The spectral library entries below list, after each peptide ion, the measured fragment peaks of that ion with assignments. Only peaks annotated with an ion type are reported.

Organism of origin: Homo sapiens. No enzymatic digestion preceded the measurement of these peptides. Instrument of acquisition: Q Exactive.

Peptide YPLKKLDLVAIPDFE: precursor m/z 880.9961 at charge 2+
120.080;5% [imm F]
136.075;5% [imm Y]
213.087;16% [PD internal]
261.122;4% [b2]
295.128;17% [y2]
360.155;16% [PDF internal]
489.197;7% [y4-H2O]
507.209;100% [y4]
620.290;7% [y5]
627.894;6% [b11^2]
858.513;6% [b7]
971.586;7% [b8]
1070.669;8% [b9]
1141.701;44% [b10]
1254.790;95% [b11]
Assignment confidence: 99%

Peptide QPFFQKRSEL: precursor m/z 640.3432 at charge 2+
208.108;24% [b2-H2O]
209.092;9% [b2-NH3]
356.158;6% [b3-NH3]
504.278;22% [y4]
565.789;5% [b9-H2O^2]
743.409;7% [y6-NH3]
760.430;37% [y6]
776.414;6% [b6]
907.500;46% [y7]
915.480;10% [b7-NH3]
1019.527;7% [b8]
1054.566;100% [y8]
1131.557;38% [b9-NH3]
1148.568;68% [b9]
1151.612;26% [y9]
Assignment confidence: 99%

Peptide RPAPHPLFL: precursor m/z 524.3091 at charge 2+
183.149;9% [PL-CO internal]
211.144;10% [PL internal]
254.161;1% [b2]
279.170;8% [y2]
325.198;2% [b3]
358.212;6% [PLF internal]
422.250;2% [b4]
489.306;9% [y4]
531.314;17% [a5]
542.283;2% [b5-NH3]
559.309;100% [b5]
628.365;2% [a6]
656.365;17% [b6]
723.422;1% [y6]
741.453;65% [a7]
751.436;1% [b7-H2O]
769.450;52% [b7]
888.525;11% [a8]
891.514;1% [y8]
916.515;20% [b8]
1047.609;24% [precursor]
Assignment confidence: 99%

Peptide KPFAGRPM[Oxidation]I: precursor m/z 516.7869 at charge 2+
132.102;2% [y1]
208.144;1% [b2-H2O]
209.127;2% [b2-NH3]
226.155;7% [b2]
316.165;2% [PFA internal]
355.213;2% [b3-H2O]
373.223;1% [b3]
376.189;2% [y3]
525.317;2% [y5-CH4SO]
589.311;7% [y5]
596.354;6% [y6-CH4SO]
660.349;24% [y6]
743.419;17% [y7-CH4SO]
807.415;45% [y7]
840.471;51% [y8-CH4SO]
887.440;1% [y8-NH3]
901.474;4% [b8]
904.471;100% [y8]
1032.563;61% [precursor]
Assignment confidence: 99%

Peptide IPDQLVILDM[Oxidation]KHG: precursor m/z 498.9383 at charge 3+
183.149;3% [a2]
213.098;9% [y2]
244.093;9% [DQ internal]
341.146;32% [PDQ internal]
357.177;7% [DQL internal]
391.161;3% [DM[Oxidation]K internal]
426.234;7% [a4]
454.229;43% [b4]
464.748;3% [y8^2]
488.228;16% [y4]
539.320;3% [a5]
553.298;40% [PDQLV internal]
567.310;14% [b5]
585.321;4% [y10^2]
603.255;27% [y5]
638.385;5% [a6]
652.340;16% [y6-CH4SO]
666.380;29% [b6]
716.337;52% [y6]
765.429;14% [y7-CH4SO]
779.460;6% [b7]
829.424;49% [y7]
864.491;9% [y8-CH4SO]
928.500;14% [y8]
1041.578;8% [y9]
1152.620;7% [y10-NH3]
1284.661;12% [y11]
1381.713;100% [y12]
Assignment confidence: 99%